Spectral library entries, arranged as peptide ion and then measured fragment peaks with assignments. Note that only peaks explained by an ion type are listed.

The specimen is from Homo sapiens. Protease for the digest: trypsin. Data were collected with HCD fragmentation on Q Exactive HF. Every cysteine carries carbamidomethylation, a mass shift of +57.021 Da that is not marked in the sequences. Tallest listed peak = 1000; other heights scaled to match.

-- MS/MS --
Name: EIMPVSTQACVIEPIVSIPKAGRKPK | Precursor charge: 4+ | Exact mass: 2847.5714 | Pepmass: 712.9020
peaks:
• 197.128 154 "internal PV"
• 211.145 73 "internal PI"
• 215.139 559 "a2"
• 225.124 57 "b2-18"
• 230.114 62 "internal TQ"
• 232.112 58 "internal CV-28"
• 243.134 408 "b2"
• 260.107 73 "internal CV"
• 284.160 80 "internal PVS"
• 310.212 103 "internal PIV"
• 328.169 77 "internal MPV"
• 356.164 127 "b3-18"
• 374.172 79 "b3"
• 397.246 60 "internal PIVS"
• 441.286 124 "y8^2"
• 464.301 149 "y13^3"
• 513.268 111 "internal PVSTQ"
• 541.345 111 "y10^2"
• 570.293 75 "b5"
• 590.879 159 "y11^2"
• 656.423 54 "y6"
• 657.327 50 "b6"
• 695.949 1000 "y13^2"
• 751.462 161 "y14-18^2"
• 760.468 376 "y14^2"
• 808.500 55 "y15-17^2"
• 817.012 653 "y15^2"
• 825.806 157 "y23^3"
• 866.549 340 "y16^2"
• 881.566 713 "y8"
• 886.422 58 "b8"
• 946.566 319 "y17^2"
• 957.468 67 "b9"
• 982.080 195 "y18^2"
• 1081.693 197 "y10"
• 1117.500 58 "b10"
• 1140.142 95 "y21^2"
• 1180.750 87 "y11"
• 1390.885 138 "y13"
Estimated confidence: 0.99

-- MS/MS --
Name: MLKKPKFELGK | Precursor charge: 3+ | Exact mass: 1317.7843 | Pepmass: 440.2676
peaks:
• 102.056 39 "imm(E)"
• 104.053 218 "imm(M)"
• 120.081 33 "imm(F)"
• 129.102 1000 "y1-18"
• 130.087 38 "y1-17"
• 147.113 54 "y1"
• 159.113 242 "y3^2"
• 187.108 73 "y2-17"
• 204.135 67 "y2"
• 217.137 268 "a2"
• 245.131 26 "b2"
• 317.218 47 "y3"
• 396.588 23 "y10^3"
• 409.739 27 "y7^2"
• 473.789 54 "y8^2"
• 502.269 20 "internal PKFE"
• 537.838 113 "y9^2"
• 593.327 43 "y5"
• 594.381 93 "y10^2"
• 818.478 190 "y7"
• 946.571 41 "y8"
Estimated confidence: 0.99

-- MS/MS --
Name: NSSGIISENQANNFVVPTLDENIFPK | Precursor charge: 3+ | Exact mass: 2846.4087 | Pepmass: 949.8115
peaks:
• 197.127 100 "internal VP"
• 199.107 121 "internal PT"
• 202.082 150 "b2"
• 228.135 99 "internal NI"
• 244.165 302 "y2"
• 328.124 127 "b4-18"
• 346.134 126 "b4"
• 391.235 170 "y3"
• 431.224 102 "a5"
• 442.196 101 "b5-17"
• 459.216 219 "b5"
• 572.306 189 "b6"
• 587.311 205 "y10^2"
• 587.813 206 "y10^2 M+1"
• 670.299 80 "internal PTLDEN"
• 747.401 82 "y6"
• 862.422 107 "y7"
• 975.497 104 "y8"
• 1030.514 132 "y18^2"
• 1076.552 132 "y9"
• 1101.515 88 "b11"
• 1173.619 1000 "y10"
• 1272.675 296 "y11"
• 1371.726 172 "y12"
Estimated confidence: 0.99

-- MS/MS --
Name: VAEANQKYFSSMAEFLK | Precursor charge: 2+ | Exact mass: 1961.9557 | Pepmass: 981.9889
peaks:
• 136.076 127 "imm(Y)"
• 143.118 246 "a2"
• 147.112 646 "y1"
• 171.113 447 "b2"
• 201.087 318 "internal AE"
• 242.184 106 "y2-18"
• 243.108 167 "internal NQ"
• 257.160 115 "internal QK"
• 260.198 510 "y2"
• 300.155 503 "b3"
• 332.126 86 "internal MAE"
• 371.193 236 "b4"
• 407.265 554 "y3"
• 468.210 111 "b5-17"
• 485.232 247 "b5"
• 536.304 333 "y4"
• 596.265 160 "b6-17"
• 607.342 261 "y5"
• 613.290 265 "b6"
• 714.331 187 "b13^2"
• 724.357 91 "b7-17"
• 738.384 122 "y6"
• 741.380 99 "b7"
• 796.891 117 "y13^2"
• 797.388 135 "y13^2 M+1"
• 825.416 175 "y7"
• 832.408 202 "y14^2"
• 832.904 275 "y14^2 M+1"
• 887.431 156 "b8-17"
• 896.922 226 "y15^2"
• 904.446 307 "b8"
• 912.453 447 "y8"
• 932.444 134 "y16^2"
• 972.980 150 "precursor-18^2"
• 973.466 226 "precursor-17^2"
• 973.969 318 "precursor-17^2 M+1"
• 1051.513 179 "b9"
• 1059.514 710 "y9"
• 1222.579 1000 "y10"
• 1350.669 483 "y11"
• 1461.694 93 "y12-17"
• 1478.741 108 "y12"
• 1479.737 126 "y12 M+1"
• 1556.695 153 "b14"
• 1592.782 186 "y13"
Estimated confidence: 0.99

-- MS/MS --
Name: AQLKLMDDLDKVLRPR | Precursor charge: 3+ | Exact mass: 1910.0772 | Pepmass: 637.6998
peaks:
• 157.109 81 "y1-18"
• 175.119 198 "y1"
• 183.077 216 "b2-17"
• 200.103 825 "b2"
• 242.187 190 "internal LK"
• 272.174 93 "y2"
• 313.187 129 "b3"
• 384.765 468 "y6^2"
• 498.818 179 "y8^2"
• 554.369 89 "b5"
• 556.331 200 "y9^2"
• 571.332 113 "y14^3"
• 613.843 151 "y10^2"
• 632.030 100 "precursor-17^3"
• 679.365 443 "y11^2"
• 727.401 68 "y12-17^2"
• 735.909 1000 "y12^2"
• 742.413 102 "b13^2"
• 768.526 89 "y6"
• 799.960 510 "y13^2"
• 800.455 619 "y13^2 M+1"
• 847.489 165 "y14-18^2"
• 856.500 593 "y14^2"
Estimated confidence: 0.99